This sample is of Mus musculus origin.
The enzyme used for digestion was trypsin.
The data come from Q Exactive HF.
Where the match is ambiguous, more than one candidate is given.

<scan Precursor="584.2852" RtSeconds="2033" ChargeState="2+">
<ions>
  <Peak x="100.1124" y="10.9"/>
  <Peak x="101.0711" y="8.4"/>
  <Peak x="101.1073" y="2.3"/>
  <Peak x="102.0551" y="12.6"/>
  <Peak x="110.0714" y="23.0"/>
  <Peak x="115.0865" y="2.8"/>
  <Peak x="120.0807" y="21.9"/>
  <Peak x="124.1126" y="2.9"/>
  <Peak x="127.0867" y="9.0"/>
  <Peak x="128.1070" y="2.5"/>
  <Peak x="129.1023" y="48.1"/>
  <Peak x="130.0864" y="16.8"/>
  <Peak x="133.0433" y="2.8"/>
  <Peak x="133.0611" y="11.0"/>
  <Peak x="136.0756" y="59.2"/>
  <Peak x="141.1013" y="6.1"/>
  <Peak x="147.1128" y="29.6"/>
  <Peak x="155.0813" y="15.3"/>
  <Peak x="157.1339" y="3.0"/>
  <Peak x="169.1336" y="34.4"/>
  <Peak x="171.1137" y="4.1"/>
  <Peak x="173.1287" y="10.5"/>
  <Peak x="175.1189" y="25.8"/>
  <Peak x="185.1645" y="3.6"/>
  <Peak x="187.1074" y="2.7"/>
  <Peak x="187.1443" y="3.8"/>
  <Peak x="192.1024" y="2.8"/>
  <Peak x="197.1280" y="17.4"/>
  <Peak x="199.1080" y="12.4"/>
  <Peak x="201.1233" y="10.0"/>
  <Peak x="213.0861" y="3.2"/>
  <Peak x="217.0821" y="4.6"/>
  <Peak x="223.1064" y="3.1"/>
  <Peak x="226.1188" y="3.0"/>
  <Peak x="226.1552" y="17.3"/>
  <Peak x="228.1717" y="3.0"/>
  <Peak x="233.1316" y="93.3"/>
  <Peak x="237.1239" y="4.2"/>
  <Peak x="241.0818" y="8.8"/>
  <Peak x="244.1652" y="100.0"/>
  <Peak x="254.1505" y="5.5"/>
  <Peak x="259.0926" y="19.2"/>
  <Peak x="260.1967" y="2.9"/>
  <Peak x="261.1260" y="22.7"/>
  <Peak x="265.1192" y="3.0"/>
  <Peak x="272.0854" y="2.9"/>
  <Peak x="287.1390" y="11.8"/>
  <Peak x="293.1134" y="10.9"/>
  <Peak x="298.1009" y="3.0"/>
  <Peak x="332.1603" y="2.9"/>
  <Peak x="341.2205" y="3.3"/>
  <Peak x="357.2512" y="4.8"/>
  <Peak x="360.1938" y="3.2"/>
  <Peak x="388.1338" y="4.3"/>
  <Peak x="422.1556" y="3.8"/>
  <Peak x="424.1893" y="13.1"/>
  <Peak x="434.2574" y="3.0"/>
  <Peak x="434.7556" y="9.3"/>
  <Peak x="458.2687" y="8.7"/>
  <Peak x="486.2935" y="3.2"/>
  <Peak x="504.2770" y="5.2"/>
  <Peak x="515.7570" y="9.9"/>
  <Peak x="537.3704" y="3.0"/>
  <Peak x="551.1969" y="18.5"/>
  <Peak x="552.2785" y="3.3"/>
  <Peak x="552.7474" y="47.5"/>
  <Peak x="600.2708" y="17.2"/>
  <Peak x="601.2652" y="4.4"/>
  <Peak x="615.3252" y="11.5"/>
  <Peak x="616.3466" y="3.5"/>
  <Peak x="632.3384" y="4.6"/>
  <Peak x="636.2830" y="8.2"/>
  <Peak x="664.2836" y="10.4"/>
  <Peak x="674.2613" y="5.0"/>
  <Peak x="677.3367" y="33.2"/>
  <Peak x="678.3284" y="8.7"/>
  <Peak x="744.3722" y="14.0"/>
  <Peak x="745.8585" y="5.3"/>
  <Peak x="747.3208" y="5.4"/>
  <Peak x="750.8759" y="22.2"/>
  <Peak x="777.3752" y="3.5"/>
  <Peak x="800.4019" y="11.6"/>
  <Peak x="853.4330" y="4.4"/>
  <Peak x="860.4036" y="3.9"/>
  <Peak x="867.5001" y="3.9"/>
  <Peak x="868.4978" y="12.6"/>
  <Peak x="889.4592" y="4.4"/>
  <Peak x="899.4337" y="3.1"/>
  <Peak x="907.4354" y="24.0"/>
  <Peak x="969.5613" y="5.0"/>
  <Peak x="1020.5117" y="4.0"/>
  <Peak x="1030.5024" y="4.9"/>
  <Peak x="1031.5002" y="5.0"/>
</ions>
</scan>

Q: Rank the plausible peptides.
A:
1) M[+15.9949]LYEEEIPK (secure)

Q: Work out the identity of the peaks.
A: 101.1073 is imm(K), 102.0551 is imm(E), 129.1023 is y1-H2O, 130.0864 is y1-NH3, 136.0756 is imm(Y), 147.1128 is y1, 197.1280 is b2-CH4SO, 226.1552 is y2-H2O, 233.1316 is a2, 244.1652 is y2, 261.1260 is b2, 357.2512 is y3, 360.1938 is b3-CH4SO, 388.1338 is int(EEE), 422.1556 is int(YEE), 424.1893 is b3, 486.2935 is y4, 551.1969 is int(YEEE), 615.3252 is y5, 744.3722 is y6, 747.3208 is b6-CH4SO, 860.4036 is b7-CH4SO, 907.4354 is y7, 1020.5117 is y8